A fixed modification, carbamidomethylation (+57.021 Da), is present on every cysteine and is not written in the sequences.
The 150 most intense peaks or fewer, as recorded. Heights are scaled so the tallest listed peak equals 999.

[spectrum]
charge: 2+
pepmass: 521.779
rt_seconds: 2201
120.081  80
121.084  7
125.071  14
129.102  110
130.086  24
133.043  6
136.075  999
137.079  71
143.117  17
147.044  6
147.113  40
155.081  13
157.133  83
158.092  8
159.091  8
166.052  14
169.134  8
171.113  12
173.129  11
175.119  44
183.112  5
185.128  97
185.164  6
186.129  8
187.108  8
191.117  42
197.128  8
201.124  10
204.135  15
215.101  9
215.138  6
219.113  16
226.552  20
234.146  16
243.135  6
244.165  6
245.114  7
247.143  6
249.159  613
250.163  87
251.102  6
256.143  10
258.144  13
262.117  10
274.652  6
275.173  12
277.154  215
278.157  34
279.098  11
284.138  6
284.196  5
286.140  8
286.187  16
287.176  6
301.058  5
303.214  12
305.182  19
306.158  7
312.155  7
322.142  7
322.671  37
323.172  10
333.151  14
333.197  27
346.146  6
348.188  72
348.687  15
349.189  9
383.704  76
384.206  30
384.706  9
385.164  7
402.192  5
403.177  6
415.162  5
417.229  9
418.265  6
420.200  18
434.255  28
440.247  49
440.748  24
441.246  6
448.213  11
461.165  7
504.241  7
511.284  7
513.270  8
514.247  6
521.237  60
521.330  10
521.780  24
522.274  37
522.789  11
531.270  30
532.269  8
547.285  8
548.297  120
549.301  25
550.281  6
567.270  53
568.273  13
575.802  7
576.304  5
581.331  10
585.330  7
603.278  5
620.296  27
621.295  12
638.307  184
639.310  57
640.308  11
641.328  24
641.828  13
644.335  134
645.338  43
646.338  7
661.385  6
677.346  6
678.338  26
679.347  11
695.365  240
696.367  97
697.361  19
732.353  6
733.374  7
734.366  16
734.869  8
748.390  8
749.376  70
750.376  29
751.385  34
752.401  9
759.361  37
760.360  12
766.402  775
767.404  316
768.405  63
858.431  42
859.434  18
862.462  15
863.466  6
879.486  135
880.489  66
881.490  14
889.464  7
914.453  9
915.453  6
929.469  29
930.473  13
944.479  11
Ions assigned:
147.113 y1
303.214 y2
434.255 y3
548.297 y4
274.652 y4 2+
695.365 y5
766.402 y6
383.704 y6 2+
879.486 y7
440.247 y7 2+
277.154 b2
348.188 b3
129.102 y1-H2O
130.086 y1-NH3
286.187 y2-NH3
417.229 y3-NH3
531.270 y4-NH3
678.338 y5-NH3
749.376 y6-NH3
862.462 y7-NH3
249.159 a2
513.270 precursor-NH3 2+
521.780 precursor 2+
157.133 internal LA-CO
185.128 internal LA
191.117 internal AF-CO
219.113 internal AF
262.117 internal FN
402.192 internal NMR
120.081 F immonium
136.075 Y immonium
121.084 F immonium isotope
137.079 Y immonium isotope
250.163 a2 isotope
278.157 b2 isotope
349.189 b3 isotope
384.206 y6 2+ isotope
384.706 y6 2+ 2nd isotope
440.748 y7 2+ isotope
441.246 y7 2+ 2nd isotope
532.269 y4-NH3 isotope
549.301 y4 isotope
679.347 y5-NH3 isotope
696.367 y5 isotope
750.376 y6-NH3 isotope
767.404 y6 isotope
768.405 y6 2nd isotope
863.466 y7-NH3 isotope
880.489 y7 isotope
881.490 y7 2nd isotope
Leading candidate: YLAFNMRK
Chance of being right: 99%
Mods: none | Chemical formula: C48H75N13O11S | Intensity explained: 75% | Backbone bonds with an ion: 7 of 7 | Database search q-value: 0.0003 | Protein's organism: Fervidobacterium pennivorans | Order taken from the database: none

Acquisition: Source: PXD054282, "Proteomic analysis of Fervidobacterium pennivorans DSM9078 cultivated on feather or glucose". organism=Fervidobacterium pennivorans DSM 9078. Sample details: strain: DSM 9078; genome: CP003260. The protease used was trypsin. Data acquired on Orbitrap Exploris 480.